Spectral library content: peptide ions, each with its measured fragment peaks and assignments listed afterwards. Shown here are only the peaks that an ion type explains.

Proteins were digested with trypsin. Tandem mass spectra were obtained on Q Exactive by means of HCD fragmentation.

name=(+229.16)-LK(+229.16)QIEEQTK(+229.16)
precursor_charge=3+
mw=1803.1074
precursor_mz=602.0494
[101.07,75] (immonium Q) | [230.17,999] (cleaved tag) | [343.26,154] (b(1)+) |
[350.76,101] (b(2)++) | [376.28,256] (y(1)+) | [414.79,320] (b(3)++) |
[471.33,115] (b(4)++) | [477.33,218] (y(2)+) | [535.86,164] (b(5)++) |
[596.38,118] (prec-NH3+++) | [600.38,140] (b(6)++) | [605.39,178] (y(3)+) |
[664.41,100] (b(7)++) | [731.44,73] (y(8)++) | [734.43,113] (y(4)+) |
[863.48,136] (y(5)+) | [976.56,105] (y(6)+)
//
Reliability: almost certain

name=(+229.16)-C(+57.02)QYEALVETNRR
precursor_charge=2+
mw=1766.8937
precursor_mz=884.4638
[175.12,999] (y(1)+) | [230.17,509] (cleaved tag) | [518.27,242] (b(2)+) |
[810.37,217] (b(4)+) | [875.46,259] (prec-H2O++) | [875.95,488] (prec-NH3++) |
[881.41,260] (b(5)+) | [994.49,240] (b(6)+) | [1222.61,170] (b(8)+)
//
Reliability: almost certain

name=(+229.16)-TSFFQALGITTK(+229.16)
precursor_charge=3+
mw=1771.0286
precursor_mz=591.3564
[101.07,192] (immonium Q) | [120.08,999] (immonium F) | [143.12,141] (int(LG-CO)) |
[171.11,70] (int(LG)) | [230.17,372] (cleaved tag) | [242.15,65] (int(ALG)) |
[376.28,498] (y(1)+) | [418.25,238] (b(2)+) | [477.33,454] (y(2)+) |
[537.33,92] (a(3)+) | [547.31,75] (b(3)-H2O+) | [565.32,989] (b(3)+) |
[578.38,855] (y(3)+) | [684.40,160] (a(4)+) | [691.46,161] (y(4)+) |
[712.39,505] (b(4)+) | [748.48,409] (y(5)+) | [812.46,72] (a(5)+) |
[840.45,679] (b(5)+) | [883.49,101] (a(6)+) | [911.50,457] (b(6)+) |
[1024.57,122] (b(7)+) | [1081.60,144] (b(8)+)
//
Reliability: almost certain